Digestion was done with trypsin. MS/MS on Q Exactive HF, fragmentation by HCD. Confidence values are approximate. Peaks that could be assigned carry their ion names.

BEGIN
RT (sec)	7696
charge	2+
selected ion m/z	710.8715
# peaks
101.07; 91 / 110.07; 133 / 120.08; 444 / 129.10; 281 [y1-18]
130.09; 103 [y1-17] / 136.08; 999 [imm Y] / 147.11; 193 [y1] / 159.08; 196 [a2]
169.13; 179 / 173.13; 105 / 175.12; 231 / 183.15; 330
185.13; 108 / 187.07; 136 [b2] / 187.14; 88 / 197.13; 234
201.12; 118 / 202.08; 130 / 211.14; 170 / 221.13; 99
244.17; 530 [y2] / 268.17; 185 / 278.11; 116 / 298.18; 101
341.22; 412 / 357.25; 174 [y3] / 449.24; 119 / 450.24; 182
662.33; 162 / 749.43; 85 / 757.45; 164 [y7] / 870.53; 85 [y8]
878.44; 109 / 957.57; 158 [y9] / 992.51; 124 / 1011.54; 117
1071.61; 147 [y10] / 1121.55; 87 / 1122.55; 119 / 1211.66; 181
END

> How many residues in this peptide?
Number of residues: 13.

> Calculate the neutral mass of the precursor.
1419.728 Da, where the mass equals 2 times (m/z − 1.00728).

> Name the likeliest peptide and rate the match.
* DAYNSLTEAVLPK | firm, 99%

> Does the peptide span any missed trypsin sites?
Zero.

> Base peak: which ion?
That peak, m/z 136.08, is imm Y: the immonium ion of tyrosine.

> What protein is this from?
Protein NipSnap homolog 1 (NIPSNAP1, Q9BPW8), residues 85 to 97.

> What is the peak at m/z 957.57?
mz=957.57; ion=y9; description=the last 9 residues (SLTEAVLPK), charge 1+